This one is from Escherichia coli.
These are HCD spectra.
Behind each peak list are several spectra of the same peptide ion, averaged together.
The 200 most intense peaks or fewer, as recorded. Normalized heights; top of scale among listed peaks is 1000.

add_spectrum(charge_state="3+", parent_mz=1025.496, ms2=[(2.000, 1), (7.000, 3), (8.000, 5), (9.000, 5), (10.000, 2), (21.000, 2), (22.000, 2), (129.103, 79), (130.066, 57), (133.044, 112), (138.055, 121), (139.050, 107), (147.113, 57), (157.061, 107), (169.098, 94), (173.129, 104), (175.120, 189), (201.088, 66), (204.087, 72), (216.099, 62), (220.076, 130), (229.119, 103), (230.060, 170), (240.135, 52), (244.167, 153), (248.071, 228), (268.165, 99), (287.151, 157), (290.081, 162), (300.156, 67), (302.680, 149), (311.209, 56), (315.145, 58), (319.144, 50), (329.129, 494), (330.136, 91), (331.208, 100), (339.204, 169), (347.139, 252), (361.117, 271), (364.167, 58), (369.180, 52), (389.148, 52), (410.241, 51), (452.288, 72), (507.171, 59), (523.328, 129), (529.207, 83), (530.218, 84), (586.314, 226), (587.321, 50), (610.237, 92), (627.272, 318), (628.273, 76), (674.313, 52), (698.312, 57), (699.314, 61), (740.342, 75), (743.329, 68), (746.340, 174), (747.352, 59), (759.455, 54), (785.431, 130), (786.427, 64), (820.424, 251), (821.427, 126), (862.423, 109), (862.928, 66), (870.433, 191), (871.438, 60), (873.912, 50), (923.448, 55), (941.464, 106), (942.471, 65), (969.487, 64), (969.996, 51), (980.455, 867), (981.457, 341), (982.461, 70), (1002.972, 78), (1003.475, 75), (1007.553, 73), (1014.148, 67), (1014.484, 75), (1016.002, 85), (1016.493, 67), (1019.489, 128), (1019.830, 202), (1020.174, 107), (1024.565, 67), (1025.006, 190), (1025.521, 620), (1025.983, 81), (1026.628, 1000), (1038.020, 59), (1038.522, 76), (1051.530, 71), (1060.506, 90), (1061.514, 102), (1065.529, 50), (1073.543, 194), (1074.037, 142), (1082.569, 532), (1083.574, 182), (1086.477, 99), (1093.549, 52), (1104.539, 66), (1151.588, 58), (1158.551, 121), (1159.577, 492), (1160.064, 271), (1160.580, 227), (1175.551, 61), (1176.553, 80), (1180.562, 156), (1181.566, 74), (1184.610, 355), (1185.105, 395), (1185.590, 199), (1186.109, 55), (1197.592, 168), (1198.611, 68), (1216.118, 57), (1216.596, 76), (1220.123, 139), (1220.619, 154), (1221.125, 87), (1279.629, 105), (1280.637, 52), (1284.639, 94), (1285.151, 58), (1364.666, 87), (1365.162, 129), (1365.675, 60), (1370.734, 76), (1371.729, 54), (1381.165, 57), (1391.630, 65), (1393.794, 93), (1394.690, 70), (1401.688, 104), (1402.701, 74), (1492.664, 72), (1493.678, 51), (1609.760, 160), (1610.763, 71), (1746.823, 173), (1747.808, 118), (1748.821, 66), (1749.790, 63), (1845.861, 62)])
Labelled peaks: y1 (175.120); y10 (1082.569); y11 (1197.592); y16^2 (862.423); y18^2 (969.487); y19^2 (1038.020); y20^2 (1073.543); y22^2 (1159.577); y23^2 (1216.118); b2 (315.145); y9-18 (1007.553); y10-17 (1065.529); y11-17 (1180.562); b6-17 (740.342); b13-17 (1391.630); b14-17 (1492.664); b14-18^2 (746.340); a2 (287.151); prec-18^3 (1019.489); int TNN (330.136); y16^2 isotope (862.928); y18^2 isotope (969.996); prec-18^3 isotope (1019.830); prec-18^3 2nd isotope (1020.174); y19^2 isotope (1038.522); y20^2 isotope (1074.037); y10 isotope (1083.574); y22^2 isotope (1160.064); y22^2 2nd isotope (1160.580); y11-17 isotope (1181.566); y11 isotope (1198.611); b14-17 isotope (1493.678)
Sequences that fit:
  QWTNNIGDAHTIGTRPDN(deam)GMLSLGVSYR [fairly high, 90%]
Backbone bonds with an ion: 10 of 27
Protein: Outer membrane protein A (ompA, P0A910)
Residues: 163-190
Protein's organism: Escherichia coli